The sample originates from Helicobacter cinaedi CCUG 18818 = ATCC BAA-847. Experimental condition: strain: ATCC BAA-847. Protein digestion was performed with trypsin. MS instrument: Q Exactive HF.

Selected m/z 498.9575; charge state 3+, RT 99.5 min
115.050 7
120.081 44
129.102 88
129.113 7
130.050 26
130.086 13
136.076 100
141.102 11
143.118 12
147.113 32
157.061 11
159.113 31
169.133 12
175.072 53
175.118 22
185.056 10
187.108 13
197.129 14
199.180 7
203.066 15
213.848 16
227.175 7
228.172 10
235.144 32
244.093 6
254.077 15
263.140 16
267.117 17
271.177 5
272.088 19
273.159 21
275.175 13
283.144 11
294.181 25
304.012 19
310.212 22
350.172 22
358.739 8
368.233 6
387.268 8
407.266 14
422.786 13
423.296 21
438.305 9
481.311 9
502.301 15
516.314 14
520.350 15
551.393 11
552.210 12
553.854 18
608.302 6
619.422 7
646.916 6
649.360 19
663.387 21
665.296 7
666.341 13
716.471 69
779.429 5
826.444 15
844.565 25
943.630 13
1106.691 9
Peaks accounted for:
m/z 147.113: y1
m/z 294.181: y2
m/z 407.266: y3
m/z 520.350: y4
m/z 619.422: y5
m/z 310.212: y5^2
m/z 716.471: y6
m/z 358.739: y6^2
m/z 844.565: y7
m/z 422.786: y7^2
m/z 943.630: y8
m/z 1106.691: y9
m/z 553.854: y9^2
m/z 203.066: b2
m/z 129.102: y1-H2O
m/z 130.086: y1-NH3
m/z 185.056: b2-H2O
m/z 272.088: b3-H2O
m/z 175.072: a2
m/z 159.113: SV-CO internal
m/z 169.133: PV-CO internal
m/z 187.108: SV internal
m/z 197.129: PV internal
m/z 199.180: IL-CO internal
m/z 227.175: IL internal
m/z 228.172: VK internal
m/z 235.144: VY-CO internal
m/z 263.140: VY internal
m/z 350.172: SVY internal
m/z 423.296: PVIL internal
m/z 438.305: KPVI internal
m/z 120.081: imm F
m/z 136.076: imm Y
Peptide matches:
#1 DSSVYVKPVILFK - 99%
Molecular formula: C72H115N15O19; Calculated monoisotopic mass: 1493.8494 Da; Error: +0.9 ppm; Intensity explained: 68%; Bond coverage: 10 of 12; Protein match: Type III restriction enzyme, res subunit (HCBAA847_2192, A0AAI8MKW2); Protein's organism: Helicobacter cinaedi